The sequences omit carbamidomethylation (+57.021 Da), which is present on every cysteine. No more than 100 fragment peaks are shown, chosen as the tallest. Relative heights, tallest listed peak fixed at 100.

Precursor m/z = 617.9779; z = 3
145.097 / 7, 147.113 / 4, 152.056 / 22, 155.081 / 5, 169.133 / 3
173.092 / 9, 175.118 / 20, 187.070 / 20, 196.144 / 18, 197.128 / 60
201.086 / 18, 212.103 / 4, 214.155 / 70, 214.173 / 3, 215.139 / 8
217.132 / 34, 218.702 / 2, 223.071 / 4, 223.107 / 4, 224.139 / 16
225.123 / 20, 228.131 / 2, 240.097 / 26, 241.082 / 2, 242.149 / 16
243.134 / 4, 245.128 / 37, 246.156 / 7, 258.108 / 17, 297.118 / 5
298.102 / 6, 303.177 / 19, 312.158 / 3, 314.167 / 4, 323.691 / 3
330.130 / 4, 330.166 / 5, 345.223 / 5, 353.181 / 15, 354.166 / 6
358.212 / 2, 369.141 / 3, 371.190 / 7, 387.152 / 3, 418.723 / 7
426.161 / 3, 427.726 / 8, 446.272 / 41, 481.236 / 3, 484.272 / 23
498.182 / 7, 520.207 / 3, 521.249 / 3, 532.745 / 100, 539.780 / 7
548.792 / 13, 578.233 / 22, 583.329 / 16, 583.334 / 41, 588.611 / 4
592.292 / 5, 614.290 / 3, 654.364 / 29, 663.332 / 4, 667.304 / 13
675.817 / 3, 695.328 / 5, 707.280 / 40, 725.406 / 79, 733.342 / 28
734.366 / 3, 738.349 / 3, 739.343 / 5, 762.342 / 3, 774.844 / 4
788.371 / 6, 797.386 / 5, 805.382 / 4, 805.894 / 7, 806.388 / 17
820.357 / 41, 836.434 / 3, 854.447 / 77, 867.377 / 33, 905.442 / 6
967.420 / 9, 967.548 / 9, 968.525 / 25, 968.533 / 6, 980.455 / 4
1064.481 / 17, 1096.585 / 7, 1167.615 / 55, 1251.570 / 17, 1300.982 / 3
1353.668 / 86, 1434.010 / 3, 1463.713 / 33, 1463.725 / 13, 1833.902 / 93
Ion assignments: [(175.118, "y1 +R"), (246.156, "y2 +A"), (345.223, "y3 +V"), (446.272, "y4 +T"), (583.329, "y5 +H"), (654.364, "y6 +A"), (725.406, "y7 +A"), (854.447, "y8 +E"), (427.726, "y8 2+"), (967.548, "y9 +L"), (484.272, "y9 2+"), (1096.585, "y10 +E"), (548.792, "y10 2+"), (1167.615, "y11 +A"), (1353.668, "y13 +GE"), (805.894, "y15 2+ +EQ"), (242.149, "b2 +QI"), (371.190, "b3 +E"), (836.434, "y8-H2O"), (418.723, "y8-H2O 2+"), (539.780, "y10-H2O 2+"), (1463.725, "y14-H2O"), (797.386, "y15-NH3 2+"), (224.139, "b2-H2O"), (225.123, "b2-NH3"), (353.181, "b3-H2O"), (354.166, "b3-NH3"), (481.236, "b4-H2O"), (667.304, "b6-H2O"), (738.349, "b7-H2O"), (867.377, "b8-H2O"), (980.455, "b9-H2O"), (1251.570, "b12-H2O"), (695.328, "b13-NH3 2+"), (214.155, "a2"), (173.092, "int. EA-CO"), (187.070, "int. GE"), (201.086, "int. EA"), (215.139, "int. IE-CO"), (240.097, "int. EQ-H2O"), (243.134, "int. IE"), (258.108, "int. EQ"), (330.130, "int. EAE"), (387.152, "int. GEAE")]
Candidate: QIEQGEAELEAAHTVAR
Confidence: high
PTMs: none; Error: -0.2 ppm; Bond coverage: 14 of 16; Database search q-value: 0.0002; Residues whose order the peaks leave open: Q1-I2, G5-E6

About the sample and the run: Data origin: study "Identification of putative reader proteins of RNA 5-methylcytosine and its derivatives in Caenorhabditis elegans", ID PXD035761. The biological material was derived from Caenorhabditis elegans. Sample conditions: material: whole worm lysate, RNA bait pulldown; time: gravid adult; medium: NGM plates with E. coli HB101. Proteins were subjected to digestion with trypsin. The instrument used was Q Exactive. Fragments with a clear isotope pattern were recalculated as singly charged ions.